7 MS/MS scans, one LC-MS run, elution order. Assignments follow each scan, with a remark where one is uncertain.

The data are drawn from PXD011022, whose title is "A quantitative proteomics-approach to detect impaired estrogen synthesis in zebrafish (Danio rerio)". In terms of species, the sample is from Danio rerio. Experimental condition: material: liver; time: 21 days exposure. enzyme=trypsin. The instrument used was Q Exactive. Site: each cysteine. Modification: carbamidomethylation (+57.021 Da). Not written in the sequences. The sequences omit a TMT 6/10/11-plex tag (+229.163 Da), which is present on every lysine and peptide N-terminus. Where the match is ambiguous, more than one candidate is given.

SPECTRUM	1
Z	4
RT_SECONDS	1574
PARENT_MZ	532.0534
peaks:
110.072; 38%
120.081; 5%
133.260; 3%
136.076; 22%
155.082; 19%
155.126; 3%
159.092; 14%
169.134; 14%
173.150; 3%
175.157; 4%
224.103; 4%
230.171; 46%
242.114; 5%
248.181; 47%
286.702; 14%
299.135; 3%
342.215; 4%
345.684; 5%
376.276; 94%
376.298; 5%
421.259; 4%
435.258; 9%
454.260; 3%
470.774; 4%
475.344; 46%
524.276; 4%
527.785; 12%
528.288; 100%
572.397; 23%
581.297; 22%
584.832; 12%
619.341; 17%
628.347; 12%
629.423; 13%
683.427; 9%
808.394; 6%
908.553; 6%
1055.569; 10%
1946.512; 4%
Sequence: unknown

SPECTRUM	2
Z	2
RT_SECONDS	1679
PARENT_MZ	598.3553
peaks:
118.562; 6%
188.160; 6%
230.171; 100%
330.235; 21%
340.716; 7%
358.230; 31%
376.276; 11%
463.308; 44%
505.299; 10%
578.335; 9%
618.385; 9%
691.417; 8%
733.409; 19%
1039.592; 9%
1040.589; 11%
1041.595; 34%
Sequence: FGAIDSK (30%) / FGADISK (5%)
Annotated peaks, assuming the first:
  230.171 whole tag
  463.308 y2
  733.409 b5
  376.276 y1
  505.299 b3
  578.335 y3
  618.385 b4
  691.417 y4

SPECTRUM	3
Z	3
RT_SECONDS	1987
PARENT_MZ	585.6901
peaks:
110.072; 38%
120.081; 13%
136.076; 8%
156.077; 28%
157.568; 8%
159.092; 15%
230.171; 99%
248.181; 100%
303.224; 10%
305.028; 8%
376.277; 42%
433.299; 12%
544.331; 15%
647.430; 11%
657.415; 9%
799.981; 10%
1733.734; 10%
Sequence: unidentified

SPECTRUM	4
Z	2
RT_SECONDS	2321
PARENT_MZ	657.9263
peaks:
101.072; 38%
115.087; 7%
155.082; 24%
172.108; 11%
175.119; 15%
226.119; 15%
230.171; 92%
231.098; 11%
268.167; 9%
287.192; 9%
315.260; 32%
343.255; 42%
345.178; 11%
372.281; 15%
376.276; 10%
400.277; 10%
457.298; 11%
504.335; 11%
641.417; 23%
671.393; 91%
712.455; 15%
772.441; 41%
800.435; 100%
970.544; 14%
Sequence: GILQAVQK (75%) / GILQQGLK (10%)
Annotated peaks, assuming the first:
  230.171 whole tag
  101.072 imm. Q
  641.417 b4
  372.281 a2
  712.455 b5
  504.335 y2
  376.276 y1
  400.277 b2
  287.192 b1

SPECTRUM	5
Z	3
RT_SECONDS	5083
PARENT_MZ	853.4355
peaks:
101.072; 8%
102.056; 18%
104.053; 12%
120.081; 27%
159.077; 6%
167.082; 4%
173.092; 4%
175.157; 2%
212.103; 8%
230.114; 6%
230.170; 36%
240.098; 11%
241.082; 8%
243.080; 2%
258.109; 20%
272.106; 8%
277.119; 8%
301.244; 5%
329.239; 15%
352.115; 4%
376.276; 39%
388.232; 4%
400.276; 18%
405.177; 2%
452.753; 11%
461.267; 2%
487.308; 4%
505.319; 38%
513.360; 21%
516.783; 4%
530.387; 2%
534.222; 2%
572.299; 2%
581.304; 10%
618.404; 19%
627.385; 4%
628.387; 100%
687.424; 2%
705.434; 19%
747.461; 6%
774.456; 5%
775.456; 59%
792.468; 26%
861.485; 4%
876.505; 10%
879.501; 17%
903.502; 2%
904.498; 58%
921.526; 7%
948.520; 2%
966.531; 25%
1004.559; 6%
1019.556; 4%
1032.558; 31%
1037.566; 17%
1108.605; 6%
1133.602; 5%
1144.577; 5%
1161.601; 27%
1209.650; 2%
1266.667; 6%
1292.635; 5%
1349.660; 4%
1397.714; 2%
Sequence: none found

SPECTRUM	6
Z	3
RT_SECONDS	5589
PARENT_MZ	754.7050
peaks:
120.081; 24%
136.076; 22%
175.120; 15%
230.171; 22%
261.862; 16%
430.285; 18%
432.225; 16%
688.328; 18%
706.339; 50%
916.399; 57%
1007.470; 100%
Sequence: TNCTVSDLIIGNEYMFR (90%)
Modifications: only the fixed ones; Elemental formula: C95[13C]4H157N24[15N]O31S2; Species: Danio rerio
Annotated peaks:
  1007.470 b7
  916.399 y7
  706.339 b4
  120.081 imm. F
  136.076 imm. Y
  230.171 whole tag
  688.328 b4-H2O
  175.120 y1

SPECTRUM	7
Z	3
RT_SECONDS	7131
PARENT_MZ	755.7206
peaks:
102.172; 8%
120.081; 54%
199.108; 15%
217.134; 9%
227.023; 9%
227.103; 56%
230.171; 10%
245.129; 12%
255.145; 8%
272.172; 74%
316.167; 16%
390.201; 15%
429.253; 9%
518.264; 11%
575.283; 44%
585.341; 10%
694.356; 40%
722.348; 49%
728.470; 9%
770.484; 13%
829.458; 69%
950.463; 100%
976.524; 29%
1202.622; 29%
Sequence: none found